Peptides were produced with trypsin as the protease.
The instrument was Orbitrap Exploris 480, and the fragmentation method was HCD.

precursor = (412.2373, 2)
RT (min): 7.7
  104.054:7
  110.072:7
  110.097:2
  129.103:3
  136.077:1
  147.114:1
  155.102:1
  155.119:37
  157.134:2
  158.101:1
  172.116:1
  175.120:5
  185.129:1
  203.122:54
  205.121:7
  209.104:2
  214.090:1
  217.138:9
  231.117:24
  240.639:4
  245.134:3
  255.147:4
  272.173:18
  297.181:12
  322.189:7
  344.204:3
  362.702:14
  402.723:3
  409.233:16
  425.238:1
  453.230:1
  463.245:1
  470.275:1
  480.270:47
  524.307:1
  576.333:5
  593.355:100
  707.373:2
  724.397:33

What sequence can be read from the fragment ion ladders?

The precursor appears at m/z 412.2373 with charge 2+; its neutral mass is 822.460 Da.

y series, C-terminal end first, starting from the mass of water plus a proton (19.018):
y1 175.120: +156.102 = R
y2 272.173: +97.053 = P
y3 409.233: +137.060 = H
y4 480.270: +71.037 = A
y5 593.355: +113.085 = L/I
y6 724.397: +131.042 = M
Whole peptide (MH+) minus the last y ion: 99.07 = V

For the b series, read from the N-terminus and start from a proton (1.007):
b2 231.117: +230.110 = a gap, perhaps E + T, or M + V
b3 344.204: +113.087 = L/I

matched_peptide = VMLAHPR; calculated_mass = 822.453 Da. The masses do not tell L from I, so that choice is not read from the ladders.

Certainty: very strong, 99%
Fragment ions:
mz,ion
593.355,y5
203.122,a2
480.270,y4
724.397,y6
231.117,b2
272.173,y2
409.233,y3
362.702,y6^2+
297.181,y5^2+
217.138,internal-ML-CO
104.054,imm. M
110.072,imm. H
322.189,internal-LAH
175.120,y1
576.333,y5-NH3
255.147,y2-NH3
240.639,y4^2+
344.204,b3
245.134,internal-ML
209.104,internal-AH
707.373,y6-NH3
157.134,internal-LA-CO
453.230,internal-MLAH
185.129,internal-LA
463.245,y4-NH3